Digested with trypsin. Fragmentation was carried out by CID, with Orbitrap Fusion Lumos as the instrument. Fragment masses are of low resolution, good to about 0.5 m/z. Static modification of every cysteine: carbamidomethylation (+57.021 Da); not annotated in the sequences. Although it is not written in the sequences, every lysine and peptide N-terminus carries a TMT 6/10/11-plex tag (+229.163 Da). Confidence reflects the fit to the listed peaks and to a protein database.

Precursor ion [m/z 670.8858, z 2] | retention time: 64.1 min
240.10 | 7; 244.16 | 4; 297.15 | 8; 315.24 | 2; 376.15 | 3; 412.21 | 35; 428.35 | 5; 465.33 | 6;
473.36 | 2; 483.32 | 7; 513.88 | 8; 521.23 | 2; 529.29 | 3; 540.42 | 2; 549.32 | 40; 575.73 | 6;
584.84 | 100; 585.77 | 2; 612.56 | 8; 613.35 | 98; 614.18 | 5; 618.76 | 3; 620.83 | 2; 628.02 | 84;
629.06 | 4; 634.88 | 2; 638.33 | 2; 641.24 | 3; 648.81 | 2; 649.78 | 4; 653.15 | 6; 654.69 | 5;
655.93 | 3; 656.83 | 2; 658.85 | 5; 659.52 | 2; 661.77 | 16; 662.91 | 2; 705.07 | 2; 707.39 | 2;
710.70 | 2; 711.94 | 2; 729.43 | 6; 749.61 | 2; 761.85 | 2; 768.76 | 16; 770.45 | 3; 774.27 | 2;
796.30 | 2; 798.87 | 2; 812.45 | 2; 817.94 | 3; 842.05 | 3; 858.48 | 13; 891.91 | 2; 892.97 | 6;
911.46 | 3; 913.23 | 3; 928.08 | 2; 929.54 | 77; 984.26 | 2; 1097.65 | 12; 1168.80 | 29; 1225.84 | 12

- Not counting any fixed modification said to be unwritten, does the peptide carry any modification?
  Nope.

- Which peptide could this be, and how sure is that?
  VTVSIEAPAAGP
Estimated probability: 99%

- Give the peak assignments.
  b7 929.54; y5 412.21; b10 1168.80; prec-H2O 2+ 661.77; b6 858.48; b11 1225.84; b9 1097.65; y4-H2O 297.15; y6 483.32; b5 729.43; y3 244.16; b3 529.29; y9 812.45; y4 315.24

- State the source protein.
  Carboxypeptidase N subunit 2 (Cpn2, Q9DBB9), residues 536 to 547.

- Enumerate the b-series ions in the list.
  b3, b5, b6, b7, b9, b10 and b11.

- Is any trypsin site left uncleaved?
  No, none.